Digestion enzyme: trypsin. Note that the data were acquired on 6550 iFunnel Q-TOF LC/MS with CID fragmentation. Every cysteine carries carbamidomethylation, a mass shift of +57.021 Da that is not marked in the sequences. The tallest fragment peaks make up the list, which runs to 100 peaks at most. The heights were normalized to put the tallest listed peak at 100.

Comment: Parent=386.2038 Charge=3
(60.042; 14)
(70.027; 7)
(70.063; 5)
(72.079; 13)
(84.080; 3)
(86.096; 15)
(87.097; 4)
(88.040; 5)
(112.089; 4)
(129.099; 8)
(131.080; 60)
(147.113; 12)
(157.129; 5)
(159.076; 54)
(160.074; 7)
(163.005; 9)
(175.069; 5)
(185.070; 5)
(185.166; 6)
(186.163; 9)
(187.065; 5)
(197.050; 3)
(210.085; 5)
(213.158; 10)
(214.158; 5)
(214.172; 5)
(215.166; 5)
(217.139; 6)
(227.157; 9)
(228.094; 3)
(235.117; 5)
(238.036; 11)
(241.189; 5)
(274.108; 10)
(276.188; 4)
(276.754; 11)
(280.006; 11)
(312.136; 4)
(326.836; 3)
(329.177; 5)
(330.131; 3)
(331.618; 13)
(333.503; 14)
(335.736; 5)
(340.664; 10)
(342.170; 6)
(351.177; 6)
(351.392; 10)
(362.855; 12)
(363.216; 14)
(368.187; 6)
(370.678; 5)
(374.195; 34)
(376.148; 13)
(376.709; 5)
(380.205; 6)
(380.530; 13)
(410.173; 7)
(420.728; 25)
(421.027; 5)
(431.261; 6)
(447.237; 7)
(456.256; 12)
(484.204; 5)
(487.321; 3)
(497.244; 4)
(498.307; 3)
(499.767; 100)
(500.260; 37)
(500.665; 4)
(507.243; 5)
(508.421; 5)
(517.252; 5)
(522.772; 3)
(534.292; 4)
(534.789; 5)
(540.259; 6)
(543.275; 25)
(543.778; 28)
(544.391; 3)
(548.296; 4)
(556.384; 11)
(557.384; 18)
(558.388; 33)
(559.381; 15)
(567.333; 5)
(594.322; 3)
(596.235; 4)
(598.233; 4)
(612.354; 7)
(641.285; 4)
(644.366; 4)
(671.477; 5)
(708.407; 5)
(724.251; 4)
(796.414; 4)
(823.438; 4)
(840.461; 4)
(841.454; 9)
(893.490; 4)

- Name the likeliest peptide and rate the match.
  ASSADLNLTHK [firm, 99%]

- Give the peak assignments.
  84.08 -> immonium K-17, 86.10 -> immonium L/I, 88.04 -> immonium D, 131.08 -> a2, 147.11 -> y1, 159.08 -> b2, 228.09 -> b3-18, 363.22 -> y6^2, 368.19 -> y3-17, 380.21 -> precursor-18^3, 380.53 -> precursor-17^3, 420.73 -> y7^2, 456.26 -> y8^2, 497.24 -> b10-17^2, 498.31 -> y4, 499.77 -> y9^2, 543.28 -> y10^2, 543.78 -> y10^2 isotope, 612.35 -> y5, 641.29 -> b7-18, 708.41 -> y6-17, 823.44 -> y7-17, 840.46 -> y7, 893.49 -> y8-18

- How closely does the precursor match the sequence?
  +1.0 ppm, based on a calculated m/z of 386.2034.

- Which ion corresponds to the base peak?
  m/z 499.767 is identified as y9^2, representing the last 9 residues (SADLNLTHK), charge 2+.

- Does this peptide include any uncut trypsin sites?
  None.